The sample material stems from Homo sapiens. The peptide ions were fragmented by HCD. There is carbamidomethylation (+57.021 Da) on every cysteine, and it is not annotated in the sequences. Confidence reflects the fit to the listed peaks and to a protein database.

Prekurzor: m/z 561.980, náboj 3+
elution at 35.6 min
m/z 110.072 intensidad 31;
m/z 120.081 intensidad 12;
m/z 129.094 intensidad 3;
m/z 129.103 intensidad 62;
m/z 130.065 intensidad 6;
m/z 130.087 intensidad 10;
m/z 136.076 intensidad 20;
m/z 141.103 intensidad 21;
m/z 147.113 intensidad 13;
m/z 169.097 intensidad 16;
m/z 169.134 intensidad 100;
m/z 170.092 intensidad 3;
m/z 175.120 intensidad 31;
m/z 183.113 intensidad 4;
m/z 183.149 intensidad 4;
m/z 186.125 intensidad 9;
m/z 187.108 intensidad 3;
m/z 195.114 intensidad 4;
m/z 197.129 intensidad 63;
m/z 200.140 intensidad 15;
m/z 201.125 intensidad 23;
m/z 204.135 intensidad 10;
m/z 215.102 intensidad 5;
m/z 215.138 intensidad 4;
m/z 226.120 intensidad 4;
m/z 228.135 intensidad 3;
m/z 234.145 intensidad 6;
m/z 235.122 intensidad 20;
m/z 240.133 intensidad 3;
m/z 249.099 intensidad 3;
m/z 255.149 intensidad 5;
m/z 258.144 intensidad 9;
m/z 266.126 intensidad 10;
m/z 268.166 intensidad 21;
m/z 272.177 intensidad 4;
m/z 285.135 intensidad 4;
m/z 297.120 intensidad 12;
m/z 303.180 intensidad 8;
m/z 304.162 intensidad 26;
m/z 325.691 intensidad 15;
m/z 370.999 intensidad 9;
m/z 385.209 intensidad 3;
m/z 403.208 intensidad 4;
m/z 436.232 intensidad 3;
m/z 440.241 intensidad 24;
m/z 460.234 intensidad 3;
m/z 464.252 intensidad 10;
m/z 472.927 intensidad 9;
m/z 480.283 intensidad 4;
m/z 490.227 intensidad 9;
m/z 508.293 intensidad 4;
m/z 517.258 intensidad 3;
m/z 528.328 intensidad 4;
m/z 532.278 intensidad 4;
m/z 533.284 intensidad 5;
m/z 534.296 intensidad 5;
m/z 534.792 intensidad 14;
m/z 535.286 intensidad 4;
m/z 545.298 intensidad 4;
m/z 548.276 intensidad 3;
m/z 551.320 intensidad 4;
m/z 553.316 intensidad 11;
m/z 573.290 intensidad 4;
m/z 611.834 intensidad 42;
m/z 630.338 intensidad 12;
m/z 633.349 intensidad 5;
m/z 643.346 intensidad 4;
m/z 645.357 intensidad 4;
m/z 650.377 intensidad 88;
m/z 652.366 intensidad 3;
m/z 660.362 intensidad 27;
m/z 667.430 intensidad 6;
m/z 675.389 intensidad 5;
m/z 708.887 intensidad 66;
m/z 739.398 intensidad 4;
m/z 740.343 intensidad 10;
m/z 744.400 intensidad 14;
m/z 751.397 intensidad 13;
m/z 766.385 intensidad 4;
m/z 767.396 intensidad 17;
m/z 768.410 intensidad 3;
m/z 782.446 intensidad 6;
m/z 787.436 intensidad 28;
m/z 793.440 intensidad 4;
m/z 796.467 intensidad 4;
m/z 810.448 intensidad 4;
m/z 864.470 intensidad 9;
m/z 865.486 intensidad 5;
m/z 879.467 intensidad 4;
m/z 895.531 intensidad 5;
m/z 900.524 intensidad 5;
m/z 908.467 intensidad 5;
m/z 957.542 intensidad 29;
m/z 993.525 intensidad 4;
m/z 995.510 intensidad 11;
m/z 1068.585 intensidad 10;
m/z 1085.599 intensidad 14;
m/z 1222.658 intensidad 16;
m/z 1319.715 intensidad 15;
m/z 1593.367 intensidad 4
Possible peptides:
1. PVAPPHQGLHPIHQR 99%
Explained intensity: 63%
Organism: Homo sapiens
Observed mass: 1682.918 Da
Order not fixed by the main ion series: P1-V2
Peak assignments: 169.134 a(2) | 650.377 y(5) | 708.887 y(12)++ | 197.129 b(2) | 611.834 y(10)++ | 110.072 imm(H) | 175.120 y(1) | 957.542 y(8) | 787.436 y(6) | 660.362 y(11)++ | 440.241 y(3) | 268.166 b(3) | 141.103 AP-CO internal | 235.122 PH internal | 767.396 b(8)-NH3 | 1222.658 y(10) | 169.097 AP internal | 325.691 y(5)++ | 1319.715 y(11) | 744.400 y(13)++ | 1085.599 y(9) | 534.792 y(9)-NH3++ | 630.338 PPHQGL internal | 553.316 y(4) | 266.126 HQ internal | 1068.585 y(9)-NH3 | 472.927 y(12)+++ | 303.180 y(2) | 533.284 PHQGL internal | 633.349 y(5)-NH3 | 900.524 y(7) | 403.208 APPH internal | 195.114 PP internal | 517.258 PPHQG internal | 436.232 HQGL internal | 460.234 PPHQ internal